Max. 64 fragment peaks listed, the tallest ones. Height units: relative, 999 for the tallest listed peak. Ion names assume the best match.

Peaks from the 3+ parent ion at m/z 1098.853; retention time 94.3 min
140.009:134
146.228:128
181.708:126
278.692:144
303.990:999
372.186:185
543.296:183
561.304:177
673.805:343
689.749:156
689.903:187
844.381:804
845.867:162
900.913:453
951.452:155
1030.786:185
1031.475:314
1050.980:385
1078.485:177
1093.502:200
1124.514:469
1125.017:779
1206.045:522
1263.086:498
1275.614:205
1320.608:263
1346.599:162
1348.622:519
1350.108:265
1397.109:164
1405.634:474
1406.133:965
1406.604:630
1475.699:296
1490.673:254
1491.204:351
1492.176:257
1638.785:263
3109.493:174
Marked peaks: 1346.60: y10 | 673.81: y10 2+ | 844.38: y13 2+ | 900.91: y14 2+ | 1050.98: y17 2+ | 1124.51: y18 2+ | 1206.05: y19 2+ | 1348.62: y22 2+ | 1405.63: y23 2+ | 1490.67: y25 2+ | 372.19: b4 | 1397.11: y23-NH3 2+ | 1125.02: y18 2+ iso1 | 1406.13: y23 2+ iso1
Suggested sequence: VSQGLNGDLYFSNVLPEDTREDYIC(cam)YAR
Probability correct: 90%
Bonds covered: 10 of 27; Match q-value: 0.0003; Source protein: Neuronal cell adhesion molecule (NRCAM, A0A3Q1M3L7); Protein's organism: Bos taurus; Measured neutral mass: 3293.537 Da

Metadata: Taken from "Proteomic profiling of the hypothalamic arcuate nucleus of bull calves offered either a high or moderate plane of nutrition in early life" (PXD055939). Sample from Bos taurus. Experimental condition: material: hypothalamic arcuate nucleus. Cleaved with trypsin. Peptides were fragmented with HCD and the spectra were recorded on Q Exactive HF.